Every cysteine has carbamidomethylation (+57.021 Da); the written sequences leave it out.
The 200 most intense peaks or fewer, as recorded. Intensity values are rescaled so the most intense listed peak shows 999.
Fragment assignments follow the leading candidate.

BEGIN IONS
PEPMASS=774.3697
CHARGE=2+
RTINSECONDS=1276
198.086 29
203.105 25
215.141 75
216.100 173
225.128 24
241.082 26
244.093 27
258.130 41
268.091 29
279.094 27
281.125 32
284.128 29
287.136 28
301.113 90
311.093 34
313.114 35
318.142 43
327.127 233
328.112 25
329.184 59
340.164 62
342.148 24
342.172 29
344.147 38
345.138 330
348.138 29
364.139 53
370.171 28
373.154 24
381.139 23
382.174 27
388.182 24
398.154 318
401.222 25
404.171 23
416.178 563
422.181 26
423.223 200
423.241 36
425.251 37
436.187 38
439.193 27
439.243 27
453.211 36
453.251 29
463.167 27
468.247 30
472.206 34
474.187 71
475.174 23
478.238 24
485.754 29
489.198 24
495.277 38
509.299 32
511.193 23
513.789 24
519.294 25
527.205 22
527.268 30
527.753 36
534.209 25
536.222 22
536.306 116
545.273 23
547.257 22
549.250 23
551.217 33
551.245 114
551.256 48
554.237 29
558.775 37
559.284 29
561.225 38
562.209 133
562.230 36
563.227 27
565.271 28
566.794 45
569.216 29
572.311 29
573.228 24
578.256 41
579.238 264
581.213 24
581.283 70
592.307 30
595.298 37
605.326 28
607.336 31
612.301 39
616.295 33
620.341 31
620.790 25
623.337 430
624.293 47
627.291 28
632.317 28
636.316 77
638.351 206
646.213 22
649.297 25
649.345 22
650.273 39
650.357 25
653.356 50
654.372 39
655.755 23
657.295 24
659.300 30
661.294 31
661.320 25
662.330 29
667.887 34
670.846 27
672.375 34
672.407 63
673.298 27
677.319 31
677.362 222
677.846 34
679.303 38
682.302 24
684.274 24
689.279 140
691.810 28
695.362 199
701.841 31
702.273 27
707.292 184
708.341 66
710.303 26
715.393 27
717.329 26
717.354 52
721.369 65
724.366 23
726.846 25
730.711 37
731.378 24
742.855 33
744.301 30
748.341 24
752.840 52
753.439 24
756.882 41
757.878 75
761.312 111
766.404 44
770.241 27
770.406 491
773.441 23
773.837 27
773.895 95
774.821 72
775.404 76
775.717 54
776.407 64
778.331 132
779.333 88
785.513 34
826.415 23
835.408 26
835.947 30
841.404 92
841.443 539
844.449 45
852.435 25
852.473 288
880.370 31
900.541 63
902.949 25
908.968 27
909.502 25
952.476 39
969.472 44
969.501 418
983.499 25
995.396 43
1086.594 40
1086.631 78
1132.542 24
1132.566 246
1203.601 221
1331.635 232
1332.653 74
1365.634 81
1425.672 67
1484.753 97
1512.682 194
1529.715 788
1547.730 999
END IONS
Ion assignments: {"423.223": "y3 +FEK", "536.306": "y4 +L", "623.337": "y5 +S", "770.406": "y6 +F", "841.443": "y7 +A", "969.501": "y8 +Q", "1132.566": "y9 +Y", "566.794": "y9^2", "1203.601": "y10 +A", "717.354": "y12^2 +TE", "216.100": "b2 +NT", "345.138": "b3 +E", "416.178": "b4 +A", "579.238": "b5 +Y", "707.292": "b6 +Q", "778.331": "b7 +A", "605.326": "y5-H2O", "952.476": "y8-NH3", "708.341": "y12-H2O^2", "198.086": "b2-H2O", "327.127": "b3-H2O", "328.112": "b3-NH3", "561.225": "b5-H2O", "562.209": "b5-NH3", "689.279": "b6-H2O", "761.312": "b7-NH3", "995.396": "b9-NH3", "388.182": "a4", "551.245": "a5", "679.303": "a6", "1547.730": "precursor", "779.333": "b7+i"}
ID: NTEAYQAFSLFEK
Certainty: 99%
Close rivals: n/a
Molecular formula: C71H102N16O23 | Matched intensity: 45% | Bond coverage: 10 of 12 | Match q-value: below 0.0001 | Taxon: Akkermansia muciniphila

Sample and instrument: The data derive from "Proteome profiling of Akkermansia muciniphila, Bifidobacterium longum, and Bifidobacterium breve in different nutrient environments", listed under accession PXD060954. The sample comes from Akkermansia muciniphila ATCC BAA-835. Sample details: strain: ATCC BAA-835; treatment: monoculture; medium: BHI base medium; material: cell pellet; time: 24 h. Proteolysis was carried out with trypsin. MS used: timsTOF Pro.